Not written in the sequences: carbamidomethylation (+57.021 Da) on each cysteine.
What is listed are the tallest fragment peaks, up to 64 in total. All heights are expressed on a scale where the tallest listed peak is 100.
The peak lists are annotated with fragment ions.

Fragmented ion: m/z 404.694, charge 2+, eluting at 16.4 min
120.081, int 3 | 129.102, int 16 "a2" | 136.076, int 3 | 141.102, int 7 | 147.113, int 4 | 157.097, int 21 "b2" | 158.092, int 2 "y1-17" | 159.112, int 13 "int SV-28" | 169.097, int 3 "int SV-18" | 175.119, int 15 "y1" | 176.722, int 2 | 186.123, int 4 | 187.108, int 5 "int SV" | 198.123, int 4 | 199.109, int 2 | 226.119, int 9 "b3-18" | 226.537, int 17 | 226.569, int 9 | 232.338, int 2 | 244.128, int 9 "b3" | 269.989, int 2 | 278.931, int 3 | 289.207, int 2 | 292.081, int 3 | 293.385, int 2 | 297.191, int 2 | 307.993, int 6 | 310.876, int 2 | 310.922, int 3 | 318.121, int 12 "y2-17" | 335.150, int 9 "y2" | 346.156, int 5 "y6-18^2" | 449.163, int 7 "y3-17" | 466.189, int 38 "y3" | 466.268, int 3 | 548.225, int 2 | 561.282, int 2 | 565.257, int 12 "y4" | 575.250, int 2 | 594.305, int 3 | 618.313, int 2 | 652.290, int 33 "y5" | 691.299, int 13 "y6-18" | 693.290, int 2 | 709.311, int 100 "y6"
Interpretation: VGSVMCR (0.99)
Modified residues: only the fixed ones | Molecular formula: C31H57N11O10S2 | Calculated mass: 807.3731 Da | Matched intensity: 77% | Bonds covered: 6 of 6 | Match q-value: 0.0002 | Observed mass: 807.373 Da

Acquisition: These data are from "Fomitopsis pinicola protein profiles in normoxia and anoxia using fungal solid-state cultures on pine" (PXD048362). Source organism: Fomitopsis pinicola. Proteins were cut into peptides with trypsin. For these measurements the instrument was Orbitrap Exploris 480.